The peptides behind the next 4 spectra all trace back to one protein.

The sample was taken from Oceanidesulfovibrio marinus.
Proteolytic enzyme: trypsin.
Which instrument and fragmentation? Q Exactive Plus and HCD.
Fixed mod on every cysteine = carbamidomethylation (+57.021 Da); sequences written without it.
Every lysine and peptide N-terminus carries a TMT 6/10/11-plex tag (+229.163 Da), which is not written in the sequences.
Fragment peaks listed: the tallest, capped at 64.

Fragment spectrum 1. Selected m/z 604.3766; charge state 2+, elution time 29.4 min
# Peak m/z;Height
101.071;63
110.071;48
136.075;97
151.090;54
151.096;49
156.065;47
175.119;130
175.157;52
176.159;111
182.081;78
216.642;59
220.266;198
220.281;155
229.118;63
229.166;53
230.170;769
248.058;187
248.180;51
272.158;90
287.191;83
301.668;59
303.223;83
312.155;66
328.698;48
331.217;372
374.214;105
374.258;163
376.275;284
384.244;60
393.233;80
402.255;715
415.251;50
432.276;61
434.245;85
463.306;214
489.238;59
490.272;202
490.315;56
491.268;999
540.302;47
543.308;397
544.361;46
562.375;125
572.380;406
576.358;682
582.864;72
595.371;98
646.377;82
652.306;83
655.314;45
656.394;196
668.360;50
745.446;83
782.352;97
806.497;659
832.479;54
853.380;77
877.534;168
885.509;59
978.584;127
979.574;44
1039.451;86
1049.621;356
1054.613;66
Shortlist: {"TAPFVSK": "98%"}
Peaks accounted for: 230.170 (cleaved tag); 402.255 (b2); 806.497 (y5); 331.217 (b1); 376.275 (y1); 463.306 (y2); 877.534 (y6); 374.258 (a2); 562.375 (y3); 595.371 (precursor-18^2); 745.446 (b5); 303.223 (a1); 646.377 (b4); 384.244 (b2-18); 832.479 (b6); 544.361 (y3-18)

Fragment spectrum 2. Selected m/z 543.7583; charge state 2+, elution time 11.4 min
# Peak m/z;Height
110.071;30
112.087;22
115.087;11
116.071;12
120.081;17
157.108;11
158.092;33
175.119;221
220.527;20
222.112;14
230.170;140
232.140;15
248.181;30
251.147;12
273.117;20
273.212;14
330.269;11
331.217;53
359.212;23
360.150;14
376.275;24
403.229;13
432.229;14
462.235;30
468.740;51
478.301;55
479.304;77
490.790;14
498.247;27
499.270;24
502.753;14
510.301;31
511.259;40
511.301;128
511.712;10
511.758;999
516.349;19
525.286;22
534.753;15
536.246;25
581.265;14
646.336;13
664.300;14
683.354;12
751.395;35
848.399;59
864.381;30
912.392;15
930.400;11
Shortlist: {"EM(ox)GFSDR": "95%"}
Peaks accounted for: 511.758 (precursor-64^2); 175.119 (y1); 230.170 (cleaved tag); 848.399 (b6-64); 331.217 (a1); 158.092 (y1-17); 499.270 (b3-64); 359.212 (b1); 112.087 (imm R-17); 273.117 (y2-17); 120.081 (imm F); 912.392 (b6); 534.753 (precursor-18^2); 581.265 (y5); 360.150 (y3-17); 664.300 (y6-64); 646.336 (b4-64); 157.108 (y1-18)

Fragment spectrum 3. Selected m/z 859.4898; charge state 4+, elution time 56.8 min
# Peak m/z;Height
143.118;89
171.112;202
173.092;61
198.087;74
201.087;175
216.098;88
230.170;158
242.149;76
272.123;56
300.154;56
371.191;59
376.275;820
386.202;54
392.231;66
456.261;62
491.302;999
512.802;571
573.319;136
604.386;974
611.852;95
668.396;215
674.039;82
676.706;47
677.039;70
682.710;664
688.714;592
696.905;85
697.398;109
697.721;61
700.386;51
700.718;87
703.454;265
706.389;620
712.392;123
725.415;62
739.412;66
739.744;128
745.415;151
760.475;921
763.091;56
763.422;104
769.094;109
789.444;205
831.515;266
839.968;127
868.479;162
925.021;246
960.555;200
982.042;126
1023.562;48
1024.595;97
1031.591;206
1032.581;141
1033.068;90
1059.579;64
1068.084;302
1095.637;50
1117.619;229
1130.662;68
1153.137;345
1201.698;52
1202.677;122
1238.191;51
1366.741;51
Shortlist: {"ERPDALLPTLGGQTGLNTAVAVAEAGVLDK": "99%"}
Peaks accounted for: 491.302 (y2); 604.386 (y3); 760.475 (y5); 376.275 (y1); 512.802 (b7^2); 1153.137 (b21^2); 1068.084 (b19^2); 831.515 (y6); 703.454 (y4); 925.021 (b16^2); 1117.619 (b20^2); 668.396 (b10^2); 1031.591 (y8); 789.444 (b13^2); 171.112 (int(LG)); 960.555 (y7); 201.087 (int(AE)); 868.479 (b15^2); 230.170 (cleaved tag); 839.968 (b14^2); 982.042 (b17^2); 1202.677 (b22^2); 1024.595 (b7); 611.852 (b9^2); 143.118 (int(LG-28)); 216.098 (int(NT)); 696.905 (b11^2); 242.149 (int(AVA)); 198.087 (int(NT-18)); 1130.662 (y9); 1059.579 (b19-17^2); 456.261 (b6^2); 725.415 (b12^2); 173.092 (int(TA)); 371.191 (int(AVAE)); 272.123 (int(AEA)); 300.154 (int(DAL)); 386.202 (int(TGLN)); 1201.698 (y10); 1366.741 (b26^2); 1238.191 (b23^2); 1023.562 (b18-18^2)

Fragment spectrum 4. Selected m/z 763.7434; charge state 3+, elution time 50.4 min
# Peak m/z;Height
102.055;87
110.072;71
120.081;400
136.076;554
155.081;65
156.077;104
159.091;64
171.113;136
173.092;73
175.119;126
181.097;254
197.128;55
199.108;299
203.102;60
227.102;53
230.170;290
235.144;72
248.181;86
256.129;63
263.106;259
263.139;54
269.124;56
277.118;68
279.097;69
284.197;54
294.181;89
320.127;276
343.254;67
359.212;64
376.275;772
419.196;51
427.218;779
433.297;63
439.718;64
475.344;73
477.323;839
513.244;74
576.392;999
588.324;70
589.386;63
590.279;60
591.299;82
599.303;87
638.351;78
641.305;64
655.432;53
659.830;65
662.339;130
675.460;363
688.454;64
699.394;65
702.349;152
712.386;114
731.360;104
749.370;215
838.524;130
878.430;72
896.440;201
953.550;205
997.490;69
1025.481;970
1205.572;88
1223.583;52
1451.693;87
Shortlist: {"ETMASFEPTIDYVVTK": "99%"}
Peaks accounted for: 576.392 (y3); 1025.481 (b7); 477.323 (y2); 427.218 (int(PTID)); 376.275 (y1); 136.076 (imm Y); 120.081 (imm F); 675.460 (y4); 199.108 (int(PT)); 230.170 (cleaved tag); 181.097 (int(PT-18)); 749.370 (b5); 953.550 (y6); 896.440 (b6); 171.113 (int(PT-28)); 838.524 (y5); 662.339 (b4); 731.360 (b5-18); 1205.572 (b9-18); 1451.693 (b11); 102.055 (imm E); 591.299 (b3); 235.144 (int(YV-28)); 878.430 (b6-18); 997.490 (a7); 279.097 (int(DY)); 277.118 (int(FE)); 359.212 (b1); 590.279 (int(PTIDY)); 263.139 (int(YV)); 227.102 (int(EP)); 1223.583 (b9)

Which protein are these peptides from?
Carbamoyl phosphate synthase large chain (carB, A0ABX6NID7).

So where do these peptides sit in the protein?
ERPDALLPTLGGQTGLNTAVAVAEAGVLDK (81-110), ETMASFEPTIDYVVTK (342-357), EMGFSDR (508-514), TAPFVSK (867-873).

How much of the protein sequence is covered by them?
The covered part amounts to 60 of 1095 residues (5%).